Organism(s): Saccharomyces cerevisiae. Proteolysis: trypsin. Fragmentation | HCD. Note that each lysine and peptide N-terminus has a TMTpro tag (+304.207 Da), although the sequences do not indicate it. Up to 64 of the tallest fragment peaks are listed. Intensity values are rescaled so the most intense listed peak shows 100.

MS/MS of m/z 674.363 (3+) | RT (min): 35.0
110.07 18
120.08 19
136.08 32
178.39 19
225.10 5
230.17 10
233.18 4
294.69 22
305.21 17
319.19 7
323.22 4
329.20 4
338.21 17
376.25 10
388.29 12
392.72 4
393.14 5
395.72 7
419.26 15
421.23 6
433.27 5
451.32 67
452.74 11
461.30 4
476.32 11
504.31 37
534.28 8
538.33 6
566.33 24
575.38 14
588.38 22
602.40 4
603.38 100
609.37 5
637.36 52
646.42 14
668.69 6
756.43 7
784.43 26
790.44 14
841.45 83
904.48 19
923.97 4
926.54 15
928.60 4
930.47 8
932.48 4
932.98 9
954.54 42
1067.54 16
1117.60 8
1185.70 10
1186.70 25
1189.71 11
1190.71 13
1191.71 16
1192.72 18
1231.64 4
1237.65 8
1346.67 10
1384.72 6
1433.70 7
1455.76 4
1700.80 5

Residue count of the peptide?
12 amino acid residues.

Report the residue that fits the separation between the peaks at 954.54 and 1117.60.
A residue mass of 163.06, that of tyrosine (Y), matches the observed gap of 163.06.

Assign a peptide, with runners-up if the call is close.
NFAFGLYNDSHK - 99%

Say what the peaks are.
110.07: imm(H)
120.08: imm(F)
136.08: imm(Y)
225.10: SH internal
294.69: y2++
305.21: intact tag
329.20: y3-H2O++
338.21: y3++
393.14: YND internal
395.72: y4++
419.26: b1
451.32: y1
452.74: y5++
534.28: y6++
538.33: a2
566.33: b2
588.38: y2
609.37: a3
637.36: b3
668.69: prec-NH3+++
756.43: a4
784.43: b4
790.44: y4
841.45: b5
904.48: y5
926.54: a6
954.54: b6
1067.54: y6
1117.60: b7
1231.64: b8
1237.65: y8
1346.67: b9
1384.72: y9
1433.70: b10
1455.76: y10

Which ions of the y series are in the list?
y1, y2, y3, y4, y5, y6, y8, y9 and y10.

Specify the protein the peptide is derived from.
BolA-like protein 1 (BOL1, Q3E793), residues 29 to 40.